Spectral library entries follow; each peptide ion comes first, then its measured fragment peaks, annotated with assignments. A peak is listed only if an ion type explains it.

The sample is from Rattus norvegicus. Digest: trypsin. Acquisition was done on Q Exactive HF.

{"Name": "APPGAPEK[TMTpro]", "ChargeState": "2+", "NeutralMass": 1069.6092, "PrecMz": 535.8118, "msms": [[141.102,50,"a(2)"],[155.081,10,"int(PG)"],[167.118,3,"int(PP-CO)"],[169.097,26,"b(2)"],[195.112,4,"int(PP)"],[199.107,2,"int(PE-CO)"],[226.118,16,"int(PGA)"],[227.103,2,"int(PE)"],[248.139,2,"b(3)-H2O"],[252.134,4,"int(PPG)"],[266.150,2,"b(3)"],[295.176,7,"a(4)"],[305.214,11,"intact tag"],[323.171,20,"b(4)"],[366.213,11,"y(4)-NH3++"],[394.208,10,"b(5)"],[451.319,36,"y(1)"],[451.766,11,"y(6)++"],[562.353,2,"y(2)-H2O"],[580.362,9,"y(2)"],[659.405,2,"y(3)-H2O"],[677.414,100,"y(3)"],[748.453,13,"y(4)"],[805.471,16,"y(5)"],[884.517,2,"y(6)-H2O"],[902.525,54,"y(6)"],[999.578,36,"y(7)"]]}
ID confidence: 99%

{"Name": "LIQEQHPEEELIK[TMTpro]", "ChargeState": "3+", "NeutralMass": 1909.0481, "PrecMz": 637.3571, "msms": [[110.071,40,"imm H"],[199.108,3,"int(PE-CO)"],[199.180,74,"a(2)"],[227.102,5,"int(PE)"],[227.175,10,"b(2)"],[230.113,2,"int(QE-CO)"],[235.119,4,"int(HP)"],[240.098,4,"int(QE-H2O)"],[242.149,3,"int(IQ)"],[258.108,5,"int(QE)"],[305.214,14,"intact tag"],[355.234,2,"b(3)"],[356.144,4,"int(PEE)"],[368.156,5,"int(QEQ-H2O)"],[377.157,2,"int(EQH-H2O)"],[386.167,8,"int(QEQ)"],[395.167,7,"int(EQH)"],[451.320,100,"y(1)"],[485.188,9,"int(PEEE)"],[523.226,8,"int(QEQH)"],[564.404,55,"y(2)"],[598.270,7,"int(PEEEL)"],[612.333,2,"b(5)"],[677.488,16,"y(3)"],[711.352,2,"int(PEEELI)"],[721.400,4,"a(6)"],[749.394,9,"b(6)"],[788.518,2,"y(4)-H2O"],[806.530,8,"y(4)"],[917.563,2,"y(5)-H2O"],[935.572,6,"y(5)"],[1064.615,5,"y(6)"],[1143.656,3,"y(7)-H2O"],[1161.668,51,"y(7)"],[1205.580,3,"a(10)"],[1216.551,5,"b(10)-NH3"],[1233.574,19,"b(10)"],[1280.716,8,"y(8)-H2O"],[1298.725,9,"y(8)"],[1318.663,2,"a(11)"],[1346.658,6,"b(11)"],[1408.775,4,"y(9)-H2O"],[1537.818,3,"y(10)-H2O"],[1555.828,3,"y(10)"],[1665.864,26,"y(11)-H2O"],[1683.885,7,"y(11)"]]}
ID confidence: 99%